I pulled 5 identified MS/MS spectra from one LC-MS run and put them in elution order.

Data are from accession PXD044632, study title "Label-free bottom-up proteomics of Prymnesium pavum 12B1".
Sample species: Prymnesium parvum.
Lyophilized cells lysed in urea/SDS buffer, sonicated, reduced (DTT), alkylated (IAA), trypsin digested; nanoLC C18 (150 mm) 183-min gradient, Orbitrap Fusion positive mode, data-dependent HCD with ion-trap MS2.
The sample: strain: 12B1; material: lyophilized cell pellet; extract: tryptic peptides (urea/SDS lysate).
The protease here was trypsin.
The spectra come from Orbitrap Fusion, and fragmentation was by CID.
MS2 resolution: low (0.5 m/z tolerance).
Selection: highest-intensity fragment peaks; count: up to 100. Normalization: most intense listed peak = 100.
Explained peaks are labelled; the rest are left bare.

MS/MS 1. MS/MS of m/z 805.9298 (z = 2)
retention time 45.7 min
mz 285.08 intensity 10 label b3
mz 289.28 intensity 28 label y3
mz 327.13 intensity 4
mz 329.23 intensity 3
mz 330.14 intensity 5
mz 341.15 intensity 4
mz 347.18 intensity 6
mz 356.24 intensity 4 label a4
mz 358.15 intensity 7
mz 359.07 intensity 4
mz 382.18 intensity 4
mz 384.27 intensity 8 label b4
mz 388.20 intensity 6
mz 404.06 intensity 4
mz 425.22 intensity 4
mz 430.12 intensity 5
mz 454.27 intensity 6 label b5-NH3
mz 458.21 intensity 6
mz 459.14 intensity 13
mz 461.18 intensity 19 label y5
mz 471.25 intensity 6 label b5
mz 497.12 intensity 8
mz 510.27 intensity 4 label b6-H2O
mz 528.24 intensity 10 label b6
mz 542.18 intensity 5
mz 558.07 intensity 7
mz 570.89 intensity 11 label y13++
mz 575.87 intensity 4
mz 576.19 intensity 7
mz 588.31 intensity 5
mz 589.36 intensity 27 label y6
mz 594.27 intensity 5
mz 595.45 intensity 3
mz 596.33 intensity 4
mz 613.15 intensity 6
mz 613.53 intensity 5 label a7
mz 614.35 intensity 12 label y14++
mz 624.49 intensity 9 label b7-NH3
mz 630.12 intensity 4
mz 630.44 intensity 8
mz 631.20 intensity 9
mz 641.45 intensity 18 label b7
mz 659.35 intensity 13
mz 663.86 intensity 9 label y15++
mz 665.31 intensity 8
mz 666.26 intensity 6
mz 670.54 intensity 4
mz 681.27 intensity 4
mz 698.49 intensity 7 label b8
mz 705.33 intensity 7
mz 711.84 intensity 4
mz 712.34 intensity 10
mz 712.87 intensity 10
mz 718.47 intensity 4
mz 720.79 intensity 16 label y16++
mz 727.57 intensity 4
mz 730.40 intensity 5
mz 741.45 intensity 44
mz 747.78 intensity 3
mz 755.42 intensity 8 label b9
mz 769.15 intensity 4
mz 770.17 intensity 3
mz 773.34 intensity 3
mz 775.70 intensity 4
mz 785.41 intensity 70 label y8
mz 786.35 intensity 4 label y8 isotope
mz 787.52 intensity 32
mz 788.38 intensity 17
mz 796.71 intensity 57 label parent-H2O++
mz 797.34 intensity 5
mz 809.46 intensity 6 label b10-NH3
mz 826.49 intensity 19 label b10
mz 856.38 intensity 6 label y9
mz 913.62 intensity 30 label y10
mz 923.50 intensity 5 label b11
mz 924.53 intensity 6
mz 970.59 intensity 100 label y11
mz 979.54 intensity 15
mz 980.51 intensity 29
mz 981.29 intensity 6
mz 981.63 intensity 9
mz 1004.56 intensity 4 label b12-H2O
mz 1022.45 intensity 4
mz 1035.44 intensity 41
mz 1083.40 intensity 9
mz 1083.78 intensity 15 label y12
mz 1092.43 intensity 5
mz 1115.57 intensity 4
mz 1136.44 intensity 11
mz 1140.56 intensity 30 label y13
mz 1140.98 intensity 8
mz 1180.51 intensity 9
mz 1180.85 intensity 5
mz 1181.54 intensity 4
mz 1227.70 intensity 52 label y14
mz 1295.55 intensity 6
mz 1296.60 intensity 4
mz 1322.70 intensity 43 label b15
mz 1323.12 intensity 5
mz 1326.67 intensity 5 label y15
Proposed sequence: AVNVSGLGGAPVKGDGGR (confidence 99%)

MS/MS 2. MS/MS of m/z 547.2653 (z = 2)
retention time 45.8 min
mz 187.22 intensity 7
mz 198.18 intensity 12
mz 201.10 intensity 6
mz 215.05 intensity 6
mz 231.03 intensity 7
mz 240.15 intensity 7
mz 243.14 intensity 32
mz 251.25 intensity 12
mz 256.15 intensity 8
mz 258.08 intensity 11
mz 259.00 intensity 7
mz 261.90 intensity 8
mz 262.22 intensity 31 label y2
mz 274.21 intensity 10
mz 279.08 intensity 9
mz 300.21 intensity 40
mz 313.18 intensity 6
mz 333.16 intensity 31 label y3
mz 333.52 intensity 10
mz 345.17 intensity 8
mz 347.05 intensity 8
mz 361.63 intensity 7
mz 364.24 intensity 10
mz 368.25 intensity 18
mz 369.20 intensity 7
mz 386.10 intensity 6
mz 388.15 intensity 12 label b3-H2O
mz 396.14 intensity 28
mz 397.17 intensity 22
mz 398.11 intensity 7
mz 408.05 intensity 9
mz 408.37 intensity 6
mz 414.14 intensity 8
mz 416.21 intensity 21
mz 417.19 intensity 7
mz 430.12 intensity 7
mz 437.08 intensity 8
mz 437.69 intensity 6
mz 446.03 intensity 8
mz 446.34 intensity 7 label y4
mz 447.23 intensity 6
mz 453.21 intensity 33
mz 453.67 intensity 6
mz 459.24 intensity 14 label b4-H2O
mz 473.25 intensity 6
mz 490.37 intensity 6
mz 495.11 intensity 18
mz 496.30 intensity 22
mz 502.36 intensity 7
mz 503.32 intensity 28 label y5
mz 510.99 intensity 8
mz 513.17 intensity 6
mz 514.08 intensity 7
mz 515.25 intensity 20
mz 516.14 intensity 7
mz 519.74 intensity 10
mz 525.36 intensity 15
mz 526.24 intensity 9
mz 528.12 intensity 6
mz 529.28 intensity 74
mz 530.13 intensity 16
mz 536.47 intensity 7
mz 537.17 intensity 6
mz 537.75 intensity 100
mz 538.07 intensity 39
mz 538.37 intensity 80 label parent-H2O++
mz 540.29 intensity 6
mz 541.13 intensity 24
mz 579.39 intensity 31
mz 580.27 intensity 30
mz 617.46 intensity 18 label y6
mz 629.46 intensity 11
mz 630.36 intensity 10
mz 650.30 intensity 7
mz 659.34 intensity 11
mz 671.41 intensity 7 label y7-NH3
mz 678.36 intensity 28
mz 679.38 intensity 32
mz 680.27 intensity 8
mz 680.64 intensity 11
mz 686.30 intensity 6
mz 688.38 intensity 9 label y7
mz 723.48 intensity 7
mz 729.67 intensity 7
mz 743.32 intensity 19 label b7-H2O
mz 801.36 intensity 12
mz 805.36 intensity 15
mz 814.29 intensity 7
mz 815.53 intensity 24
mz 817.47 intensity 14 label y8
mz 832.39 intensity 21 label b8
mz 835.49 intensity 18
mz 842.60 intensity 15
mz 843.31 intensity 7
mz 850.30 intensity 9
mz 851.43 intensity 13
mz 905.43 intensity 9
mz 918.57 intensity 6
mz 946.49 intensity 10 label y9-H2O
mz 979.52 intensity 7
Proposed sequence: EFEANGLASR (confidence 99%)

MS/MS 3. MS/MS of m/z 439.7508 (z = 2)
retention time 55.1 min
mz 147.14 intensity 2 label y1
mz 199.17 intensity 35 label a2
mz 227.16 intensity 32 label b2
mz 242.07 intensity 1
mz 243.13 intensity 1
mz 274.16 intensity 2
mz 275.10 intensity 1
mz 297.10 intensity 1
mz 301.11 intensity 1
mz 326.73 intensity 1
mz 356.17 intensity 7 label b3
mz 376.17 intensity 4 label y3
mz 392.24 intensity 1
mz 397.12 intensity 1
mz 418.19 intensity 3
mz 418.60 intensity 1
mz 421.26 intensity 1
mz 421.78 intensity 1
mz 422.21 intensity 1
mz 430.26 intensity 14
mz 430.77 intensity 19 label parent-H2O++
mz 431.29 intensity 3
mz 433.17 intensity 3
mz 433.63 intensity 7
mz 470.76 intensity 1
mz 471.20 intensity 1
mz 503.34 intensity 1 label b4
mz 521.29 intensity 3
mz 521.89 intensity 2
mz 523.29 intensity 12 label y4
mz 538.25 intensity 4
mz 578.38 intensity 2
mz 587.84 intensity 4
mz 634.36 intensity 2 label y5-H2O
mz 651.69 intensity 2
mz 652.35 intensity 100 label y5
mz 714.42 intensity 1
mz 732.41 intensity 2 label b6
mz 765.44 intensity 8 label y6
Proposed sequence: LLEFTQK (confidence 99%)

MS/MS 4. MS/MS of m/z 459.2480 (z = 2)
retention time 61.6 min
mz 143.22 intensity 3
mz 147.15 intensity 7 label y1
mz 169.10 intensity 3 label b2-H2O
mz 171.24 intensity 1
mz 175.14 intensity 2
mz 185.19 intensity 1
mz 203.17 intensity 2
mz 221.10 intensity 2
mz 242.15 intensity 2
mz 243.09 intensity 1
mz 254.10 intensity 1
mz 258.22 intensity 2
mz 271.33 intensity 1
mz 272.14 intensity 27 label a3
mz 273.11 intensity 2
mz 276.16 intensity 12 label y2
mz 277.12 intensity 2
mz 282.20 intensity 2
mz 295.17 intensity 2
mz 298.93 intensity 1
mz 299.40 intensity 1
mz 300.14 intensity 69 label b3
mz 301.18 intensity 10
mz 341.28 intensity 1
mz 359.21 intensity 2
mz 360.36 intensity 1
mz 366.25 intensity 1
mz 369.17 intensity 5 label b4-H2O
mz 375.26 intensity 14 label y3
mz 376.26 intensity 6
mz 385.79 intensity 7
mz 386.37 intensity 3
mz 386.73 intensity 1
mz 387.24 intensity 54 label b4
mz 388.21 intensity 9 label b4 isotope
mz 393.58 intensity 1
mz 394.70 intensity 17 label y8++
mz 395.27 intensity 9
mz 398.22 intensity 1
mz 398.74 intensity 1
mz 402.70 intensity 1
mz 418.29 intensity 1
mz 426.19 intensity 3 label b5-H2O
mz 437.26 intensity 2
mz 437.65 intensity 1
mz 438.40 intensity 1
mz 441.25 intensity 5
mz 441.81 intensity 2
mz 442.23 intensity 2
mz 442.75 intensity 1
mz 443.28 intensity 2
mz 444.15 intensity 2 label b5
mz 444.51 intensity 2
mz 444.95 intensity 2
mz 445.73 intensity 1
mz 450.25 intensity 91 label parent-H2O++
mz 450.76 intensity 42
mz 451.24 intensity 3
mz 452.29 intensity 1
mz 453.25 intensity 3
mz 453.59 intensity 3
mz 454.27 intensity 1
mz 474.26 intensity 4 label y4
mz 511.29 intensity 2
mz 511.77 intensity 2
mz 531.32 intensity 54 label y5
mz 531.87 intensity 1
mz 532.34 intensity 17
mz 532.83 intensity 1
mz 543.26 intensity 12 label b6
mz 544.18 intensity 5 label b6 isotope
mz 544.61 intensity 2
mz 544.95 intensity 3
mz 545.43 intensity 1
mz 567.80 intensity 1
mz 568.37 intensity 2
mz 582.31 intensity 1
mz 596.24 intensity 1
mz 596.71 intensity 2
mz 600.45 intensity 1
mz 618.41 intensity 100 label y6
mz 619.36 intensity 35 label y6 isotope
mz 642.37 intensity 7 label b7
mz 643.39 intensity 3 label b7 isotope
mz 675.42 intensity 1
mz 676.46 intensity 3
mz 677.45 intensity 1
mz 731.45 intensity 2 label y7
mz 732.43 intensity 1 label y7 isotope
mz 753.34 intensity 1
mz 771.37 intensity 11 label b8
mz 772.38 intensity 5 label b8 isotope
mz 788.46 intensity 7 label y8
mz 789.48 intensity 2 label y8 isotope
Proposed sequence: (+42.01)-SGLSGVVEK (confidence 99%)

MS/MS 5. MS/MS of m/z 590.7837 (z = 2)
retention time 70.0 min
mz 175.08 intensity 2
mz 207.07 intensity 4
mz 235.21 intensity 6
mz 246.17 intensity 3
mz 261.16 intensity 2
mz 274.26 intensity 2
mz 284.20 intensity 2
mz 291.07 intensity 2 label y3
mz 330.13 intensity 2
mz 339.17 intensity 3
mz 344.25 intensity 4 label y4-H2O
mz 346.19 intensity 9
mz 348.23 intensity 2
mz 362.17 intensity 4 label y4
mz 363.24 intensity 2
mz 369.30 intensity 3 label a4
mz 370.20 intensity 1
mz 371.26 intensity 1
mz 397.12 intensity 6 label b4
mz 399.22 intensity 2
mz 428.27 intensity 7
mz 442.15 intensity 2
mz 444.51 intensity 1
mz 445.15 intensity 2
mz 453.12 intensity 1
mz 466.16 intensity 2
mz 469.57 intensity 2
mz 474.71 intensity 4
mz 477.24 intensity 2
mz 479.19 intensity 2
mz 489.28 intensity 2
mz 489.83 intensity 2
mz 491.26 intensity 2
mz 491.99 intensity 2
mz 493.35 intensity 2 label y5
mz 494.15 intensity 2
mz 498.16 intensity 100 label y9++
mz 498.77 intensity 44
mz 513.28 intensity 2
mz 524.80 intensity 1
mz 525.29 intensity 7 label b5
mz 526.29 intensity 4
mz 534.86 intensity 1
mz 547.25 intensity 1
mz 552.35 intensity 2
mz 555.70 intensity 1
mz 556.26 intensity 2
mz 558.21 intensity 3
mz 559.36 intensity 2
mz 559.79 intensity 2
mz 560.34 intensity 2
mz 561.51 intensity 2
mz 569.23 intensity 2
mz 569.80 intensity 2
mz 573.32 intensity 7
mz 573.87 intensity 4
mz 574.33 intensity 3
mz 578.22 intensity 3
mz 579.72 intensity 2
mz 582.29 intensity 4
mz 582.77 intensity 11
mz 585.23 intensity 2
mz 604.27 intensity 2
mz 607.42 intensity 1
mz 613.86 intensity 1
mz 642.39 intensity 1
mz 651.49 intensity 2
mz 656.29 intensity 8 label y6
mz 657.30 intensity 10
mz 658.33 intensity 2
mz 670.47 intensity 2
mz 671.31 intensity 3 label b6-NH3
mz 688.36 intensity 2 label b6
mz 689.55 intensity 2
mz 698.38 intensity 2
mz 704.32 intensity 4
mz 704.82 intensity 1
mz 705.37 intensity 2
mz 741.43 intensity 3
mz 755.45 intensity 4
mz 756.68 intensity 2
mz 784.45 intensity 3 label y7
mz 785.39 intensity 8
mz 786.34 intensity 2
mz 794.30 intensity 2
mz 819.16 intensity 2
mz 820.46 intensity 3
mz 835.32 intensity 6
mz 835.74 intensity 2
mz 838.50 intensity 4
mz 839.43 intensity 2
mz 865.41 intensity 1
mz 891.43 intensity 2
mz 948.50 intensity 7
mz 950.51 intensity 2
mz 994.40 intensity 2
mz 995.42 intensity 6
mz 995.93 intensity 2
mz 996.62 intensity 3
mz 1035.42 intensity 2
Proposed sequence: ADPLQYMAGSK (confidence 99%)